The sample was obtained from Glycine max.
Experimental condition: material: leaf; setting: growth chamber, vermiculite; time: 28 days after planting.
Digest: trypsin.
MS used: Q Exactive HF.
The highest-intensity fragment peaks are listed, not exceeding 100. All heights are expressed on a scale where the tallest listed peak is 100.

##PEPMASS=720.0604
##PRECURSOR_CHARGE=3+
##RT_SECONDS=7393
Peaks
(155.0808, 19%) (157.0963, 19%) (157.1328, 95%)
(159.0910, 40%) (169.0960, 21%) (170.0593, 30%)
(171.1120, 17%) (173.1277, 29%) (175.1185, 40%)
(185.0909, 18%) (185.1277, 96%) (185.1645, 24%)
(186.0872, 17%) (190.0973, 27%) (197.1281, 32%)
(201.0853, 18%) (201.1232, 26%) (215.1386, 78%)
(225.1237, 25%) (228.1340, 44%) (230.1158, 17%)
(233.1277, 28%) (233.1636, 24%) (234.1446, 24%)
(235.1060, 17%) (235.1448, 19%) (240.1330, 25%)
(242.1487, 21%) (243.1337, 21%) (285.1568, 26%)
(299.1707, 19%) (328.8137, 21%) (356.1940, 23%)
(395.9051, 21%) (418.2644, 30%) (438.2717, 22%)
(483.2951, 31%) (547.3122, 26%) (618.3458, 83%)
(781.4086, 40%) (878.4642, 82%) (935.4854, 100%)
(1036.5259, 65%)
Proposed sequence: ALLNAIGNLELTGPYAEALSK
Reliability: very strong, 99%
Alternatives: n/a
Error: -4.1 ppm; Share of listed intensity explained: 72%; Bond coverage: 10 of 20; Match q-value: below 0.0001; Organism: Glycine max; Neutral mass: 2157.159 Da
Fragment matches:
int(GP) 155.08
a2 157.13
int(IG) 171.11
b2 185.13
int(NA) 186.09
int(LT-H2O) 197.13
int(AE) 201.09
y4-NH3²⁺ 201.12
int(LT) 215.14
int(LE-H2O) 225.12
int(LN) 228.13
y2 234.14
int(YA) 235.11
int(AIG) 242.15
int(LE) 243.13
int(IGN) 285.16
int(LNA) 299.17
int(NAIG) 356.19
y4 418.26
b5 483.30
y5 547.31
y6 618.35
y7 781.41
y8 878.46
y9 935.49
y10 1036.53